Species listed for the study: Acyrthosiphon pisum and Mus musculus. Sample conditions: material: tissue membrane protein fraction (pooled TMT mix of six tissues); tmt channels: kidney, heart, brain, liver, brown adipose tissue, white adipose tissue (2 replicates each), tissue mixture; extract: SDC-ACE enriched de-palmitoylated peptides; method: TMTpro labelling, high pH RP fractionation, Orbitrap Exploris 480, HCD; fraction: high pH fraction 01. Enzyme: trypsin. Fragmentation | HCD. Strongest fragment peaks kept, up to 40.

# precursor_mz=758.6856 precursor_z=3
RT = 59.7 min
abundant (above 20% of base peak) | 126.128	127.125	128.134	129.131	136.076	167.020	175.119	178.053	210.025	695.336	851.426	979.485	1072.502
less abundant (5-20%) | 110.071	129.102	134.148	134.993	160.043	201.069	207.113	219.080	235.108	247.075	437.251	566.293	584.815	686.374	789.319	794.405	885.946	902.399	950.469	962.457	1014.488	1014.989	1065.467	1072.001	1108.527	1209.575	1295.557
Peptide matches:
  MDEEQRIYTEQGVEEYVR [0.99]
Modified residues: none | Elemental formula: C96H148N26O36S | Calculated mass: 2273.0270 Da | Error: +3.5 ppm | Share of listed intensity explained: 50% | Cleavages seen: 13 of 17 | Source protein: Cytosolic 5'-nucleotidase 1A (Nt5c1a, A3KFX0) | Protein's organism: Mus musculus
Explained peaks:
m/z 136.08: imm(Y)
m/z 175.12: y1+
m/z 219.08: a2+
m/z 247.08: b2+
m/z 437.25: y3+
m/z 566.29: y4+
m/z 695.34: y5+
m/z 789.32: b6+
m/z 794.41: y6+
m/z 851.43: y7+
m/z 902.40: b7+
m/z 962.46: y8-NH3+
m/z 979.49: y8+
m/z 1014.49: y16++
m/z 1014.99: y16++ isotope
m/z 1065.47: b8+
m/z 1072.00: y17++
m/z 1072.50: y17++ isotope
m/z 1108.53: y9+
m/z 1209.58: y10+
m/z 1295.56: b10+